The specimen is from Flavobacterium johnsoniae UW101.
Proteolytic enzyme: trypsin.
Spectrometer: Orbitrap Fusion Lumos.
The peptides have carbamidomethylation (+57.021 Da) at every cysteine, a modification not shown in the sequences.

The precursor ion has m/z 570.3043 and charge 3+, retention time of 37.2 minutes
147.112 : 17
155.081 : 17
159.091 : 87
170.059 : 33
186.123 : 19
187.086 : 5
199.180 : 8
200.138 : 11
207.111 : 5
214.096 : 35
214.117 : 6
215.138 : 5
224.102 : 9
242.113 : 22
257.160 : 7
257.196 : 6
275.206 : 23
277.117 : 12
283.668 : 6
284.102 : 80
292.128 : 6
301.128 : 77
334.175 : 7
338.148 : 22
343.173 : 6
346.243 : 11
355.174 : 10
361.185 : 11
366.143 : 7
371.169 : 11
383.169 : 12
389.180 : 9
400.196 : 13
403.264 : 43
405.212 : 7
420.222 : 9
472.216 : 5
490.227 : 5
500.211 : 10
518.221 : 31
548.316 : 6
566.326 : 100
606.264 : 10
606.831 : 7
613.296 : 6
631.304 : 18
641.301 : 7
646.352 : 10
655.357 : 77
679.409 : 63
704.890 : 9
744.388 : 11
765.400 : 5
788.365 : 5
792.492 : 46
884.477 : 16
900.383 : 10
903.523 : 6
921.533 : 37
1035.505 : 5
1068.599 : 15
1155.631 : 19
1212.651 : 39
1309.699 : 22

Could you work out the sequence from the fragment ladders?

Neutral precursor mass: 1707.891 Da, from m/z 570.3043 at charge 3+.

Here is the y series, read from the C-terminus and starting from water plus a proton (19.018):
y1 147.112: +128.094 = K
y2 275.206: +128.094 = K
y3 346.243: +71.037 = A
y4 403.264: +57.021 = G
y5 566.326: +163.062 = Y
y6 679.409: +113.083 = L/I
y7 792.492: +113.083 = L/I
y8 921.533: +129.041 = E
y9 1068.599: +147.066 = F
y10 1155.631: +87.032 = S
y11 1212.651: +57.020 = G
y12 1309.699: +97.048 = P
Delta mass, final y ion to intact peptide (MH+): 399.20 = a gap, not read here

The b-ion series, read from the N-terminus, with a start of 1.007 (one proton):
b2 301.128: +300.121 = a gap, perhaps H + Y, or N + W
b3 400.196: +99.068 = V
b 641.301: +241.105 = a gap, not read here
b 788.365: +147.064 = F

Reading, N- to C-terminus: {300.121}VPGSFELLYGAKK (unresolved stretches are given as masses). I and L are not distinguished.

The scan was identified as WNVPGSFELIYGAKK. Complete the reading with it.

- WN: calculated 300.122, observed 300.121
Whole peptide: calculated 1707.898 Da, measured 1707.891.

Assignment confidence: 0.99
Ion assignments: 147.112 (y1), 275.206 (y2), 346.243 (y3), 403.264 (y4), 566.326 (y5), 283.668 (y5²⁺), 679.409 (y6), 792.492 (y7), 921.533 (y8), 1068.599 (y9), 1155.631 (y10), 1212.651 (y11), 606.831 (y11²⁺), 1309.699 (y12), 655.357 (y12²⁺), 704.890 (y13²⁺), 301.128 (b2), 400.196 (b3), 641.301 (b6), 788.365 (b7), 257.196 (y2-H2O), 903.523 (y8-H2O), 646.352 (y12-H2O²⁺), 284.102 (b2-NH3), 383.169 (b3-NH3), 900.383 (b8-NH3), 155.081 (int. PG), 186.123 (int. NV-CO), 200.138 (int. AK), 214.117 (int. NV), 224.102 (int. PGS-H2O), 242.113 (int. PGS), 257.160 (int. GAK), 277.117 (int. FE), 292.128 (int. GSF), 334.175 (int. IYG), 389.180 (int. PGSF), 405.212 (int. IYGA), 420.222 (int. YGAK), 518.221 (int. PGSFE), 631.304 (int. PGSFEL), 159.091 (imm W)